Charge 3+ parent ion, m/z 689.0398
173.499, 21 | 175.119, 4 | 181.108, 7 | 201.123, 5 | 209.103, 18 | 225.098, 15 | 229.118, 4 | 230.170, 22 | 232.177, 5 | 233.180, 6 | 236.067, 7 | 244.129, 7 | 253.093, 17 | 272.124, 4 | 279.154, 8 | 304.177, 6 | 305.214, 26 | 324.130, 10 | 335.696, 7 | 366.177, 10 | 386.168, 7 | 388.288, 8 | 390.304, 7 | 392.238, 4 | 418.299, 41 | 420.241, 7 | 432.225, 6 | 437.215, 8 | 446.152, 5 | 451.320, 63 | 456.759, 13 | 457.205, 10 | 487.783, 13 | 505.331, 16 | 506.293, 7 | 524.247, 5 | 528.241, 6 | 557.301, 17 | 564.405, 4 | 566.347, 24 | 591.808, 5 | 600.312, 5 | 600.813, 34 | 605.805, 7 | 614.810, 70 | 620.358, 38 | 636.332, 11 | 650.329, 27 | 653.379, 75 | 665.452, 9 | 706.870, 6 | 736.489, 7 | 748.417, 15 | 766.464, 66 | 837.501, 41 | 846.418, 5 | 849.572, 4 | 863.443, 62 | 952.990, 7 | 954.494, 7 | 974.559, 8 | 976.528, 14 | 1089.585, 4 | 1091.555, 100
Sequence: [TMTpro]-LSDQDLDHALSDK[TMTpro] (confident)
Formula: C76[13C]14H147N19[15N]4O31 | Precursor mass error: -0.4 ppm | Bond coverage: 12 of 12 | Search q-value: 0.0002 | Species: Rattus norvegicus | Order taken from the database: none
Fragment ions:
173.499, 21 "?" | 175.119, 4 "?" | 181.108, 7 "internal HA-CO" | 201.123, 5 "internal LS" | 209.103, 18 "internal HA" | 225.098, 15 "internal DH-CO" | 229.118, 4 "internal DL" | 230.170, 22 "?" | 232.177, 5 "?" | 233.180, 6 "?" | 236.067, 7 "?" | 244.129, 7 "?" | 253.093, 17 "internal DH" | 272.124, 4 "?" | 279.154, 8 "?" | 304.177, 6 "?" | 305.214, 26 "cleaved tag" | 324.130, 10 "internal DHA" | 335.696, 7 "?" | 366.177, 10 "internal LDH" | 386.168, 7 "?" | 388.288, 8 "?" | 390.304, 7 "a1+" | 392.238, 4 "?" | 418.299, 41 "b1+" | 420.241, 7 "?" | 432.225, 6 "?" | 437.215, 8 "internal LDHA" | 446.152, 5 "internal SDQD" | 451.320, 63 "y1+" | 456.759, 13 "?" | 457.205, 10 "?" | 487.783, 13 "y6++" | 505.331, 16 "b2+" | 506.293, 7 "?" | 524.247, 5 "?" | 528.241, 6 "?" | 557.301, 17 "?" | 564.405, 4 "?" | 566.347, 24 "y2+" | 591.808, 5 "?" | 600.312, 5 "?" | 600.813, 34 "?" | 605.805, 7 "b8-H2O++" | 614.810, 70 "b8++" | 620.358, 38 "b3+" | 636.332, 11 "?" | 650.329, 27 "b9++" | 653.379, 75 "y3+" | 665.452, 9 "?" | 706.870, 6 "b10++" | 736.489, 7 "?" | 748.417, 15 "b4+" | 766.464, 66 "y4+" | 837.501, 41 "y5+" | 846.418, 5 "b5-NH3+" | 849.572, 4 "?" | 863.443, 62 "b5+" | 952.990, 7 "?" | 954.494, 7 "?" | 974.559, 8 "y6+" | 976.528, 14 "b6+" | 1089.585, 4 "y7+" | 1091.555, 100 "b7+"

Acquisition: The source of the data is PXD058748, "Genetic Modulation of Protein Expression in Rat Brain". Sample: Rattus norvegicus. Conditions of this sample: material: whole brain. Protease for the digest: trypsin. Instrument: Orbitrap Fusion; fragmentation: HCD.